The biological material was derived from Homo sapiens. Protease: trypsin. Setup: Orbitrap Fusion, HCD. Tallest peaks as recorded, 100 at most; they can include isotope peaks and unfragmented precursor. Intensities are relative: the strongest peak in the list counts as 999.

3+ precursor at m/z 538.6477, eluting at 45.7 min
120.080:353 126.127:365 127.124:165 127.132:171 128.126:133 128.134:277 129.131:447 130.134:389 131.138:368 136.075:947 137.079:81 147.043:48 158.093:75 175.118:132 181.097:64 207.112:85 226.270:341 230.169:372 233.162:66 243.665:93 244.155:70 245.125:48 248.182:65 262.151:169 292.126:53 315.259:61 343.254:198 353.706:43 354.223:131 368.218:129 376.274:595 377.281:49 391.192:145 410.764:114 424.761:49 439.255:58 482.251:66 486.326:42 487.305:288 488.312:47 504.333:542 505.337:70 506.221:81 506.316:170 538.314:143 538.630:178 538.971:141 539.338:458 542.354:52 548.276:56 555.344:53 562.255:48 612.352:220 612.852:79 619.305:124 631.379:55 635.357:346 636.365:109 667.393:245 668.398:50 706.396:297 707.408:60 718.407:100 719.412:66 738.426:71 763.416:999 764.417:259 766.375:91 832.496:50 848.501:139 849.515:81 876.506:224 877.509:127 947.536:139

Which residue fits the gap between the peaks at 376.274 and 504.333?
That is a gap of 128.059, so it matches glutamine (Q) (residue mass 128.059).

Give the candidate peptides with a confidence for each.
1. [TMT6plex]-LYEAGLAYQK[TMT6plex] (99%)

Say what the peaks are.
reporter (126.127), reporter (127.124), reporter (127.132), reporter (128.126), reporter (128.134), reporter (129.131), reporter (130.134), reporter (131.138), immonium Y (136.075), immonium Y iso1 (137.079), cleaved tag (230.169), y2-NH3++ (244.155), YQ internal (292.126), a1 (315.259), b1 (343.254), y1 (376.274), y1 iso1 (377.281), y2-NH3 (487.305), y2-NH3 iso1 (488.312), y2 (504.333), y2 iso1 (505.337), b2 (506.316), b3 (635.357), b3 iso1 (636.365), y3 (667.393), y3 iso1 (668.398), b4 (706.396), y4 (738.426), b5 (763.416), b5 iso1 (764.417), a6 (848.501), b6 (876.506), b6 iso1 (877.509), b7 (947.536)

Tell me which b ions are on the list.
b1, b2, b3, b4, b5, b6 and b7.

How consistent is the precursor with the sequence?
m/z calculated: 538.6483. Resulting error: -1.1 ppm.